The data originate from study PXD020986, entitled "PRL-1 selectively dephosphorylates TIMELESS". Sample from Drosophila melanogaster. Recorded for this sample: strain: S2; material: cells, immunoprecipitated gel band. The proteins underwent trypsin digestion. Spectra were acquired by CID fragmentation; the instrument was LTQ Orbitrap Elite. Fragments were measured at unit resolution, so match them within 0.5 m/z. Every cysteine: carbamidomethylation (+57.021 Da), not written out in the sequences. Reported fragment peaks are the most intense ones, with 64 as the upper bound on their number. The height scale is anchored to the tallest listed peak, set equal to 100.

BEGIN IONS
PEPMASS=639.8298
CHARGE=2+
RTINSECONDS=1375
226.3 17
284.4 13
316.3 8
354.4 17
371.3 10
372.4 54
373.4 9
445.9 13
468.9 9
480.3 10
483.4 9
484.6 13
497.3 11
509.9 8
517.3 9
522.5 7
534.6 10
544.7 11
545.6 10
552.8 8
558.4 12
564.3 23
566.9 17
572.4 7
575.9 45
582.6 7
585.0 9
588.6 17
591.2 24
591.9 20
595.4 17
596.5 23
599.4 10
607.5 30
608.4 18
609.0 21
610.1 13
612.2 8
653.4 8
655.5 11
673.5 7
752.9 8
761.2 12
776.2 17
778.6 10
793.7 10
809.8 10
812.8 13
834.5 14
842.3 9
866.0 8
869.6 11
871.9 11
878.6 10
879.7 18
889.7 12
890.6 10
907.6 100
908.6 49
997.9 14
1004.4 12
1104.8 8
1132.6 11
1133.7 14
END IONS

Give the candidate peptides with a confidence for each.
PGQQGRPGEPGAK (99%)

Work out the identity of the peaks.
| m/z | ion |
|---|---|
| 372.4 | y4 |
| 558.4 | y6 |
| 655.5 | y7 |
| 778.6 | b8 |
| 907.6 | b9 |
| 1004.4 | b10 |
| 1132.6 | b12 |
| 582.6 | y12-H2O++ |
| 373.4 | y4 iso1 |
| 908.6 | b9 iso1 |

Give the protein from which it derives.
Viking, isoform A (vkg, Q9VMV5), residues 1090 to 1102.

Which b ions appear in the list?
b8, b9, b10 and b12.